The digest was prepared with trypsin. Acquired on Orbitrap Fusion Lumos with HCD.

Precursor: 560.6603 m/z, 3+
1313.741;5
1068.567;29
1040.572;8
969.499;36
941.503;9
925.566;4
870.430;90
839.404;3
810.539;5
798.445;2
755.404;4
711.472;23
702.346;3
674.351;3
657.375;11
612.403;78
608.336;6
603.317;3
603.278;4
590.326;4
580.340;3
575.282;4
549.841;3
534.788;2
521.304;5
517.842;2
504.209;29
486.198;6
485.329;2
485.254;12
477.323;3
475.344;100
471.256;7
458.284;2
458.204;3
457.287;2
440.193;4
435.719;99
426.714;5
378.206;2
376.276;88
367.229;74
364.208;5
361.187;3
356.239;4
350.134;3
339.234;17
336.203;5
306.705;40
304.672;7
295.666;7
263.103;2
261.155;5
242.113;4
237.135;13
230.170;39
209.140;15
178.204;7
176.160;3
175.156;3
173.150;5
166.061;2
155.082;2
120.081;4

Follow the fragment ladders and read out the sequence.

For precursor m/z 560.6603 and charge 3+: neutral mass 1678.959 Da.

Start at 19.018 (water plus a proton) and follow the y series from the C-terminus:
y1 376.276: +357.258 = K(+229.16)
y2 475.344: +99.068 = V
y3 612.403: +137.059 = H
y4 711.472: +99.069 = V
y5 810.539: +99.067 = V
y6 925.566: +115.027 = D
y 1313.741: +388.175 = a stretch that the mass alone does not identify
Last y -> MH+ (whole peptide): 366.23 = H with the terminal +229.16

b-ion series, N-terminus onward, starting at 1.007 (a proton):
b1 367.229: +366.222 = H with the terminal +229.16
b3 521.304: +154.075 = a mass that would fit G + P
b4 608.336: +87.032 = S
b5 755.404: +147.068 = F
b6 870.430: +115.026 = D
b7 969.499: +99.069 = V
b8 1068.567: +99.068 = V
The whole peptide (MH+ - H2O) lies 593.39 above the last b ion, matching a stretch that the mass alone does not identify

So far the sequence reads [+229.1629]-H<154.075>SFDVVHVK[+229.1629], with masses in place of the unread parts.

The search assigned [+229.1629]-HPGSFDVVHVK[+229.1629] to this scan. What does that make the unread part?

- PG: calculated 154.074, observed 154.075
Whole peptide: calculated 1678.956 Da, measured 1678.959.

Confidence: confident, 99%
Fragment assignments: {"120.081": "imm F", "155.082": "internal-PG", "209.140": "internal-VH-CO", "230.170": "intact tag", "237.135": "internal-VH", "242.113": "internal-PGS", "261.155": "b3²⁺", "263.103": "internal-FD", "295.666": "b4-H2O²⁺", "304.672": "b4²⁺", "306.705": "y3²⁺", "336.203": "internal-VVH", "339.234": "a1", "350.134": "internal-SFD", "356.239": "y4²⁺", "367.229": "b1", "376.276": "y1", "378.206": "b5²⁺", "426.714": "b6-H2O²⁺", "435.719": "b6²⁺", "475.344": "y2", "485.254": "b7²⁺", "504.209": "internal-PGSFD", "521.304": "b3", "534.788": "b8²⁺", "580.340": "y8²⁺", "590.326": "b4-H2O", "603.278": "internal-PGSFDV", "603.317": "b9²⁺", "608.336": "b4", "612.403": "y3", "657.375": "y10²⁺", "711.472": "y4", "755.404": "b5", "810.539": "y5", "870.430": "b6", "925.566": "y6", "941.503": "a7", "969.499": "b7", "1040.572": "a8", "1068.567": "b8", "1313.741": "y10"}